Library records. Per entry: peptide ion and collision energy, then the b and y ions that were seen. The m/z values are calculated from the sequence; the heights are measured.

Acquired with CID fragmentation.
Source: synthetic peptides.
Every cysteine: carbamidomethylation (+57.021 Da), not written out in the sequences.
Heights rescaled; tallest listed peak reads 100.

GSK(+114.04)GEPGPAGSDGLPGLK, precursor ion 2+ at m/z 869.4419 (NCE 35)
387.199 4 b3+
414.271 21 y4+
444.220 1 b4+
520.244 2 b11++
527.355 1 y5+
573.263 25 b5+
583.314 2 y13++
584.377 10 y6+
670.315 1 b6+
699.404 3 y7+
727.337 3 b7+
786.436 2 y8+
796.389 3 b17++
797.415 10 y16++
840.931 3 y17++
843.457 8 y9+
895.427 5 b9+
952.448 1 b10+
1011.547 6 y11+
1039.480 1 b11+
1068.568 3 y12+
1154.507 7 b12+
1165.621 100 y13+
1294.664 3 y14+
1324.613 20 b14+
1351.685 10 y15+
1591.771 1 b17+

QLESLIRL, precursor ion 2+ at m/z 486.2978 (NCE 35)
242.150 12 b2+
288.203 100 y2+
365.727 3 y6++
371.193 6 b3+
401.287 83 y3+
420.751 31 b7++
422.269 2 y7++
458.225 7 b4+
514.371 24 y4+
571.309 3 b5+
601.403 44 y5+
684.393 3 b6+
730.446 35 y6+
840.494 2 b7+
843.530 2 y7+

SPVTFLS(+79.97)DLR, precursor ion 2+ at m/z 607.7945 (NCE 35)
175.119 7 y1+
185.092 7 b2+
284.160 37 b3+
288.203 100 y2+
342.160 3 y5++
385.208 45 b4+
403.230 20 y3+
415.694 17 y6++
466.218 18 y7++
515.752 60 y8++
532.277 39 b5+
564.278 46 y9++
570.228 73 y4+
645.361 30 b6+
683.312 22 y5+
812.359 3 b7+
830.381 56 y6+
927.386 41 b8+
931.428 75 y7+
1030.497 20 y8+
1040.470 13 b9+

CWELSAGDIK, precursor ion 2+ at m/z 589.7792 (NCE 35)
260.197 26 y2+
347.117 36 b2+
375.224 4 y3+
416.724 3 y8++
432.245 17 y4+
476.160 46 b3+
503.282 20 y5+
509.764 2 y9++
676.276 4 b5+
703.398 57 y7+
747.313 5 b6+
804.334 2 b7+
832.441 100 y8+
919.361 19 b8+
1018.520 4 y9+
1032.446 5 b9+

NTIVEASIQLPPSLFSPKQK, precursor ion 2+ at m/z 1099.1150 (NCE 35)
428.250 1 b4+
500.319 5 y4+
587.351 4 y5+
621.366 1 y11++
628.330 4 b6+
715.362 3 b7+
734.420 6 y6+
785.454 1 y14++
820.972 4 y15++
828.446 2 b8+
847.504 3 y7+
885.493 2 y16++
934.536 5 y8+
956.505 6 b9+
962.033 1 b18++
991.570 2 y18++
1026.062 2 b19++
1031.588 6 y9+
1042.094 2 y19++
1069.589 18 b10+
1128.641 100 y10+
1241.725 19 y11+
1369.784 10 y12+
1463.810 1 b14+
1482.868 7 y13+
1569.900 7 y14+
1610.879 3 b15+
1640.937 5 y15+
1697.911 2 b16+
1769.980 2 y16+
1869.048 2 y17+

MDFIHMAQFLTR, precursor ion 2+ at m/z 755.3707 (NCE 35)
247.075 4 b2+
276.167 5 y2+
389.251 5 y3+
394.143 30 b3+
502.261 54 y8++
507.227 4 b4+
536.319 14 y4+
558.803 9 y9++
617.791 4 b10++
632.337 55 y10++
644.286 33 b5+
664.378 22 y5+
689.850 11 y11++
735.415 74 y6+
775.327 28 b6+
846.364 14 b7+
866.455 87 y7+
974.422 9 b8+
1003.514 100 y8+
1116.598 8 y9+
1121.491 5 b9+
1234.575 7 b10+
1263.667 1 y10+
1335.622 3 b11+

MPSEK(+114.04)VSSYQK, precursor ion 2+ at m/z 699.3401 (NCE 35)
229.101 2 b2+
275.171 3 y2+
316.133 3 b3+
438.235 7 y3+
445.175 5 b4+
477.256 6 y7++
525.267 17 y4+
541.777 2 y8++
585.293 25 y9++
612.299 44 y5+
626.287 2 b10++
633.820 100 y10++
687.313 10 b5+
711.367 25 y6+
786.381 23 b6+
873.413 9 b7+
953.505 16 y7+
960.445 6 b8+
1082.548 8 y8+
1123.509 7 b9+
1169.580 16 y9+
1251.567 9 b10+
1266.632 7 y10+

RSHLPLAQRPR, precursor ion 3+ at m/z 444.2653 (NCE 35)
175.119 14 y1+
214.640 2 y3++
244.140 3 b2+
247.645 8 b4++
272.172 34 y2+
278.669 5 y4++
296.172 24 b5++
314.188 7 y5++
352.714 27 b6++
370.730 3 y6++
381.199 41 b3+
388.232 10 b7++
419.256 85 y7++
428.273 19 y3+
452.262 3 b8++
475.798 24 y8++
494.283 95 b4+
530.312 31 b9++
544.328 29 y9++
556.331 27 y4+
578.839 19 b10++
587.844 100 y10++
591.336 2 b5+
627.369 19 y5+
704.420 3 b6+
740.453 5 y6+
775.457 5 b7+
837.505 14 y7+
903.516 3 b8+

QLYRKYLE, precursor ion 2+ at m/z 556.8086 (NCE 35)
261.145 67 y2+
426.740 33 b6++
483.282 67 b7++
689.409 67 b5+
852.473 33 b6+
871.467 100 y6+

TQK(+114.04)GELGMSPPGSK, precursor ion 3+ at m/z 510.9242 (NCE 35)
194.613 4 y4++
230.114 14 b2+
234.145 10 y2+
243.140 9 y5++
286.656 12 y6++
291.166 2 y3+
329.661 3 b5++
352.176 16 y7++
380.687 7 y8++
386.203 33 b6++
388.219 11 y4+
414.714 26 b7++
437.229 24 y9++
472.251 34 b3+
480.234 57 b8++
485.272 85 y5+
501.750 81 y10++
523.750 13 b9++
529.273 3 b4+
530.261 6 y11++
572.304 100 y6+
620.803 3 b11++
649.314 3 b12++
651.330 91 y12++
658.315 21 b5+
692.830 8 b13++
703.344 25 y7+
715.359 4 y13++
760.366 35 y8+
771.400 18 b6+
828.421 9 b7+
873.450 7 y9+
959.461 6 b8+
1046.494 1 b9+

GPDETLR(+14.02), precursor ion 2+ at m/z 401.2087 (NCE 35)
155.081 26 b2+
189.135 29 y1+
266.658 2 y4++
270.108 53 b3+
302.219 30 y2+
324.172 8 y5++
372.698 58 y6++
403.266 1 y3+
500.199 6 b5+
532.309 54 y4+
613.283 5 b6+
647.336 100 y5+

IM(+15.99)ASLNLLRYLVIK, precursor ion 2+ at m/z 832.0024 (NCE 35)
260.197 26 y2+
261.127 7 b2+
359.265 24 y3+
419.196 4 b4+
472.349 11 y4+
509.345 4 y8++
514.800 41 b9++
532.280 7 b5+
566.366 7 y9++
596.331 87 b10++
635.413 20 y5+
646.323 48 b6+
652.873 54 b11++
666.424 15 y11++
701.943 30 y12++
702.408 85 b12++
758.950 35 b13++
759.407 26 b7+
775.460 30 y13++
791.514 61 y6+
872.491 7 b8+
904.598 20 y7+
1017.682 13 y8+
1028.592 24 b9+
1131.725 22 y9+
1191.655 20 b10+
1244.809 13 y10+
1304.740 48 b11+
1331.841 7 y11+
1402.878 24 y12+
1403.808 100 b12+
1516.892 46 b13+